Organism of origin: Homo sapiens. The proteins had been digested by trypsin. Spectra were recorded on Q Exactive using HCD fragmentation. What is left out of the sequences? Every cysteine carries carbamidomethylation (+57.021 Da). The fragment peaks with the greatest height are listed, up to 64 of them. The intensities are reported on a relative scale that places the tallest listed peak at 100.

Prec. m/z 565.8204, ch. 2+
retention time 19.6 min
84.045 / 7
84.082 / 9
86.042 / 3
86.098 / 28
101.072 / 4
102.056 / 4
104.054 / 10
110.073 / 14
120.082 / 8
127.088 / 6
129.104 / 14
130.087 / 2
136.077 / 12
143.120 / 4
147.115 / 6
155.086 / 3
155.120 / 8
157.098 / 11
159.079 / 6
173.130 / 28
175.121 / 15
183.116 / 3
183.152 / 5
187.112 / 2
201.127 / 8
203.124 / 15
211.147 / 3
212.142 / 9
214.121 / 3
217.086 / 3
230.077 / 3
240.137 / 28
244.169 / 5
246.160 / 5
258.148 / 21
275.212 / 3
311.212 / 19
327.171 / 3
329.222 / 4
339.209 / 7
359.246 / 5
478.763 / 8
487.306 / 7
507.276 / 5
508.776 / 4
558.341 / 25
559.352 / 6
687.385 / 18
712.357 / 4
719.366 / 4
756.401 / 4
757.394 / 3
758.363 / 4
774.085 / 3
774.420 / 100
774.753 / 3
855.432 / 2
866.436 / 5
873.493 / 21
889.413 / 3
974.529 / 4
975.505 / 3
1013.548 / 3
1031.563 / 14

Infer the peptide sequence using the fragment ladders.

Neutral precursor mass: 1129.626 Da, from m/z 565.8204 at charge 2+.

y ladder from the C-terminus, baseline water + proton = 19.018:
y1 175.121: +156.103 = R
y2 246.160: +71.039 = A
y3 359.246: +113.086 = L/I
y4 487.306: +128.060 = Q
y5 558.341: +71.035 = A
y6 687.385: +129.044 = E
y7 774.420: +87.035 = S
y8 873.493: +99.073 = V
y9 974.529: +101.036 = T
y10 1031.563: +57.034 = G
Delta mass, final y ion to intact peptide (MH+): 99.07 = V

b ions: N-terminus first, starting mass one proton (1.007):
b 157.098: +156.091 = tentatively R, or G + V, order unknown
b 258.148: +101.050 = T

The matching sequence is VGTVSEAQLAR, which has a calculated mass of 1129.609 Da. The ladders do not distinguish L from I.

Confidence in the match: confident
Assignments:
imm E-H2O	84.045
imm L/I	86.098
imm Q	101.072
imm E	102.056
a(2)+	129.104
b(2)+	157.098
internal GT	159.079
internal TV-CO	173.130
y(1)+	175.121
internal TV-H2O	183.116
internal VS	187.112
internal TV	201.127
internal SE	217.086
b(3)-H2O+	240.137
y(2)+	246.160
b(3)+	258.148
b(4)-H2O+	339.209
y(3)+	359.246
y(9)-H2O++	478.763
y(4)+	487.306
y(10)-H2O++	507.276
y(5)+	558.341
y(6)+	687.385
y(7)-H2O+	756.401
y(7)-NH3+	757.394
y(7)+	774.420
y(8)+	873.493
y(9)+	974.529
y(10)-H2O+	1013.548
y(10)+	1031.563